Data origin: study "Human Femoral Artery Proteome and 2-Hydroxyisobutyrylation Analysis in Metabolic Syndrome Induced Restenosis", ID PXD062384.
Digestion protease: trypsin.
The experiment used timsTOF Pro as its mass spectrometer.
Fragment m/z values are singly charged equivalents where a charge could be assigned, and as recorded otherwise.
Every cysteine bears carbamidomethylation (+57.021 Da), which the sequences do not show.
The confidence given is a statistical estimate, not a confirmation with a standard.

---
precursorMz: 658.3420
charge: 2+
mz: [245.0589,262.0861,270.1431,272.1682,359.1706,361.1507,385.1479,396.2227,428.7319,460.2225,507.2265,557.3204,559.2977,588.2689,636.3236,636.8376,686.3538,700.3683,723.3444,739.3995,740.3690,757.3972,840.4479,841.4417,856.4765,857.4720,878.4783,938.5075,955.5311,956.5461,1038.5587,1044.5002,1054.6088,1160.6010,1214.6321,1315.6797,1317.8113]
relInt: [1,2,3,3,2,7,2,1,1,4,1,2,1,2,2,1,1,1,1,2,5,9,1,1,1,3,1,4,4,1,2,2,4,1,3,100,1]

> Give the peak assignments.
ion	m/z
y_2	272.1682
y_4	557.3204
y_5	686.3538
y_6	757.3972
y_7	856.4765
y_7++	428.7319
y_8	955.5311
y_9	1054.6088
y_10	1214.6321
b_2	262.0861
b_3	361.1507
b_4	460.2225
b_5	559.2977
b_9	1044.5002
y_6-NH3	740.3690
y_8-NH3	938.5075
p	1315.6797

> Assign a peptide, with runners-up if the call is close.
1) TCVVVAEERPR [0.99]

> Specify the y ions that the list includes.
y2, y4, y5, y6, y7, y8, y9 and y10.

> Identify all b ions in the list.
b2, b3, b4, b5 and b9.

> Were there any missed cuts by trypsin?
It has none.